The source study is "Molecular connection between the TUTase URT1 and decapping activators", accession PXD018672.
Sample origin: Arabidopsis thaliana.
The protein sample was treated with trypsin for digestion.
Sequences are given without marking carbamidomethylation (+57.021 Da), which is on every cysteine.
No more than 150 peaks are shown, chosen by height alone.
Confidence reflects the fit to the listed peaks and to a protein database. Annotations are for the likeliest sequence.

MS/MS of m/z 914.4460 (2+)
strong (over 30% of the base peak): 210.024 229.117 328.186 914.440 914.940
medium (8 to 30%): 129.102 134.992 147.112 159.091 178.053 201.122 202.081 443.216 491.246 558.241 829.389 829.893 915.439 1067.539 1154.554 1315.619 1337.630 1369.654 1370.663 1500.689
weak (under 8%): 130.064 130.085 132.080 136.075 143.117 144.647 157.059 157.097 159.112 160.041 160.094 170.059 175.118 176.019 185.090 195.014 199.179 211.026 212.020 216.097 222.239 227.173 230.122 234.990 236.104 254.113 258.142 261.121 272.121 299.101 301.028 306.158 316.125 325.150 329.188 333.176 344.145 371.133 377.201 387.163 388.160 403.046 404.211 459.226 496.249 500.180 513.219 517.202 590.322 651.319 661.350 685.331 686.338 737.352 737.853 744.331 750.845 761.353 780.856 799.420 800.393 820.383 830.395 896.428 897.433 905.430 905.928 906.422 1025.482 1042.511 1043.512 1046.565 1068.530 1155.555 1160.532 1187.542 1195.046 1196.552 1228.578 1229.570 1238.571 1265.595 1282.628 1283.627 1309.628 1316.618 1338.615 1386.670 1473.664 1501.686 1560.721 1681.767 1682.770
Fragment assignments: 175.118 = y1, 306.158 = y2, 443.216 = y3, 558.241 = y4, 799.420 = y6, 1042.511 = y8, 1228.578 = y9, 1315.619 = y10, 1386.670 = y11, 1473.664 = y12, 737.352 = y12++, 1560.721 = y13, 780.856 = y13++, 829.389 = y14++, 1025.482 = y8-NH3, 1369.654 = y11-NH3, 685.331 = y11-NH3++, 820.383 = y14-H2O++, 896.428 = b9-H2O, 143.117 = a2, 905.430 = precursor-H2O++, 914.440 = precursor++, 254.113 = PSS-H2O internal, 272.121 = PSS internal, 517.202 = SWQD internal, 159.091 = immonium W, 160.094 = immonium W isotope, 737.853 = y12++ isotope, 829.893 = y14++ isotope, 830.395 = y14++ 2nd isotope, 897.433 = b9-H2O isotope, 905.928 = precursor-H2O++ isotope, 906.422 = precursor-H2O++ 2nd isotope, 914.940 = precursor++ isotope, 915.439 = precursor++ 2nd isotope, 1043.512 = y8 isotope, 1316.618 = y10 isotope, 1370.663 = y11-NH3 isotope
Candidate: GLPSSASWQDLKDHMR
Estimated confidence: firm
Molecular formula: C78H122N24O25S
Calculated mass: 1826.8734 Da
Intensity explained: 44%
Bonds covered: 12 of 15
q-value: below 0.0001
Observed mass: 1826.877 Da
Order not fixed by the main ion series: G1-L2, Q9-D10, L11-K12